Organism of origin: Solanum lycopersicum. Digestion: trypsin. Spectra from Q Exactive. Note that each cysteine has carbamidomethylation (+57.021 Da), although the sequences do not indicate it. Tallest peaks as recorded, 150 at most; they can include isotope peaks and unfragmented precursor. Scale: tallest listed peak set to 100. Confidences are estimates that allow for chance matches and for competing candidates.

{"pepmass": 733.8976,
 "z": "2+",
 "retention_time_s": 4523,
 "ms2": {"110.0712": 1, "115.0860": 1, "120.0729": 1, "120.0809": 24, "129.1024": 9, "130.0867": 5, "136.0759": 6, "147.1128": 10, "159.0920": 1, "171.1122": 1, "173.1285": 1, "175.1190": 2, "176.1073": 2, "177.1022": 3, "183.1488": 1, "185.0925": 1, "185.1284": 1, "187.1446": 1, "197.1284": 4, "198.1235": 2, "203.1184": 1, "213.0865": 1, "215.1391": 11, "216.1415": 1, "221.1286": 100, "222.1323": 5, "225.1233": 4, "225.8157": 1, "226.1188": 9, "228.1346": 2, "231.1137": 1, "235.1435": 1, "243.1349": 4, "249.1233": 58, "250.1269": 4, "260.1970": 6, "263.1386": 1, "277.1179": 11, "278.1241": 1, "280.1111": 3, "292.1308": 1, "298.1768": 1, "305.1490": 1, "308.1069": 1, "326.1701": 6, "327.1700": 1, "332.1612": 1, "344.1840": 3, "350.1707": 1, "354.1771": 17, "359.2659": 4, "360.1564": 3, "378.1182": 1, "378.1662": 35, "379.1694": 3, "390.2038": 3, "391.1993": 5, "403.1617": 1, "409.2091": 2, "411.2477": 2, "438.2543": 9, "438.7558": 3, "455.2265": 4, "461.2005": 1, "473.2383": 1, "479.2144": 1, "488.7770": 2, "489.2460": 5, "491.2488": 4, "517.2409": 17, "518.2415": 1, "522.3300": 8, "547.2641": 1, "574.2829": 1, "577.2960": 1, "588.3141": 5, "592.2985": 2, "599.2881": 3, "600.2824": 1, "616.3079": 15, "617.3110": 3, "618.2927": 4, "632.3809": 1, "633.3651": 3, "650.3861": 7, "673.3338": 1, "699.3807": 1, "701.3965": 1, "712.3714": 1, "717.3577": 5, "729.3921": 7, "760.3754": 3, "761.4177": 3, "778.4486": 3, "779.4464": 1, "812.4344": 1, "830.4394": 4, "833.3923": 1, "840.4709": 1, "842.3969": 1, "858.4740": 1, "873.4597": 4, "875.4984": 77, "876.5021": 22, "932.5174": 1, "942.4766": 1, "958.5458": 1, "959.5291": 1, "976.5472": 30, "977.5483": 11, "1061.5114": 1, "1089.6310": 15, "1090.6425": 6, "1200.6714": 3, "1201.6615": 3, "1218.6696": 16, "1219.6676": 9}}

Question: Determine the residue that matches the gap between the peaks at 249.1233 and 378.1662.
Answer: The spacing of 129.0429 matches glutamate (E), whose residue mass is 129.0426.

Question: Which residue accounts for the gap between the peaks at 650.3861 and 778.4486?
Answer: The peaks are 128.0625 apart, matching glutamine (Q) with residue mass 128.0586.

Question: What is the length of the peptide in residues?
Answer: Its length is 12 residues.

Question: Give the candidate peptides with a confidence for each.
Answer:
1. TFELTPQQYVLK - 99%

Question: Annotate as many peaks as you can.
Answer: 120.0809 -> imm(F) | 129.1024 -> y1-H2O | 130.0867 -> y1-NH3 | 136.0759 -> imm(Y) | 147.1128 -> y1 | 187.1446 -> int(LT-CO) | 197.1284 -> int(LT-H2O) | 198.1235 -> int(PQ-CO) | 215.1391 -> int(LT) | 216.1415 -> int(LT) iso1 | 221.1286 -> a2 | 222.1323 -> a2 iso1 | 225.1233 -> int(EL-H2O) | 226.1188 -> int(PQ) | 231.1137 -> b2-H2O | 235.1435 -> int(YV-CO) | 243.1349 -> int(EL) | 249.1233 -> b2 | 250.1269 -> b2 iso1 | 260.1970 -> y2 | 263.1386 -> int(YV) | 277.1179 -> int(FE) | 278.1241 -> int(FE) iso1 | 292.1308 -> int(QY) | 326.1701 -> int(ELT-H2O) | 327.1700 -> int(ELT-H2O) iso1 | 344.1840 -> int(ELT) | 350.1707 -> a3 | 354.1771 -> int(PQQ) | 359.2659 -> y3 | 360.1564 -> b3-H2O | 378.1662 -> b3 | 379.1694 -> b3 iso1 | 390.2038 -> int(FEL) | 391.1993 -> int(QYV) | 438.2543 -> y7++ | 438.7558 -> y7++ iso1 | 455.2265 -> int(TPQQ) | 473.2383 -> b4-H2O | 488.7770 -> y8++ | 491.2488 -> b4 | 517.2409 -> int(PQQY) | 518.2415 -> int(PQQY) iso1 | 522.3300 -> y4 | 574.2829 -> b5-H2O | 592.2985 -> b5 | 616.3079 -> int(PQQYV) | 617.3110 -> int(PQQYV) iso1 | 633.3651 -> y5-NH3 | 650.3861 -> y5 | 729.3921 -> int(PQQYVL) | 761.4177 -> y6-NH3 | 778.4486 -> y6 | 779.4464 -> y6 iso1 | 858.4740 -> y7-NH3 | 875.4984 -> y7 | 876.5021 -> y7 iso1 | 959.5291 -> y8-NH3 | 976.5472 -> y8 | 977.5483 -> y8 iso1 | 1089.6310 -> y9 | 1090.6425 -> y9 iso1 | 1200.6714 -> y10-H2O | 1218.6696 -> y10 | 1219.6676 -> y10 iso1